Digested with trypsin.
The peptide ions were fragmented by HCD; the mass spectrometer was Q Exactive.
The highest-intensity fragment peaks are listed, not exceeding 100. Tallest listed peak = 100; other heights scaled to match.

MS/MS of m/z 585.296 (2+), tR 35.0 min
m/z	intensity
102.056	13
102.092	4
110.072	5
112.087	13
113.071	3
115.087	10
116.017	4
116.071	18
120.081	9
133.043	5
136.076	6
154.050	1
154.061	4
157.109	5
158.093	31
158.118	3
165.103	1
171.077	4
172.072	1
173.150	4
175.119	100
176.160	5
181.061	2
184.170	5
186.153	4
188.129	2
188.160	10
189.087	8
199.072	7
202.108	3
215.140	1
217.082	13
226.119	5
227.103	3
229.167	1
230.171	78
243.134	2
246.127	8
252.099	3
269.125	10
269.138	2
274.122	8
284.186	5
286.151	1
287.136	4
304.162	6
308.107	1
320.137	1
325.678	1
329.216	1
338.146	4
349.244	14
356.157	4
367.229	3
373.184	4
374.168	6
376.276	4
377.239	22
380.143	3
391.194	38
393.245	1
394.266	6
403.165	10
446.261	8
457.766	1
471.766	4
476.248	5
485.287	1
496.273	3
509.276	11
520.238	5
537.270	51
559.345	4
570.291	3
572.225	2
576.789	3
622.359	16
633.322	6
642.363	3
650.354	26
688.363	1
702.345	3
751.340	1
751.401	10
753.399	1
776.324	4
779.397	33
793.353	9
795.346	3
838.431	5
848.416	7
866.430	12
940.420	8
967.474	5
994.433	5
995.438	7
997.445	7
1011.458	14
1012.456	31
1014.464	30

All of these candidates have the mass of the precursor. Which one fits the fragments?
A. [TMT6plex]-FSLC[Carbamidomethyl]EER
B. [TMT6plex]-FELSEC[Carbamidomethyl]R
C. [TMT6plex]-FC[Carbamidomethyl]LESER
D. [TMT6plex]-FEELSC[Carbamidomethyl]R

C - [TMT6plex]-FC[Carbamidomethyl]LESER. Matches (b and y ions) = 5 for A, 3 for B, 11 for C and 3 for D.

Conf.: 0.99
Peak identities: 102.056: E immonium | 112.087: R-NH3 immonium | 120.081: F immonium | 133.043: C(cam) immonium | 157.109: y1-H2O | 158.093: y1-NH3 | 175.119: y1 | 189.087: ES-CO internal | 199.072: ES-H2O internal | 215.140: LE-CO internal | 217.082: ES internal | 230.171: cleaved tag | 243.134: LE internal | 246.127: C[Carbamidomethyl]L-CO internal | 274.122: C[Carbamidomethyl]L internal | 286.151: y2-H2O | 287.136: y2-NH3 | 304.162: y2 | 349.244: a1 | 373.184: y3-H2O | 374.168: y3-NH3 | 377.239: b1 | 391.194: y3 | 403.165: C[Carbamidomethyl]LE internal | 509.276: a2 | 520.238: y4 | 537.270: b2 | 622.359: a3 | 633.322: y5 | 650.354: b3 | 751.401: a4 | 776.324: y6-NH3 | 779.397: b4 | 793.353: y6 | 838.431: a5 | 848.416: b5-H2O | 866.430: b5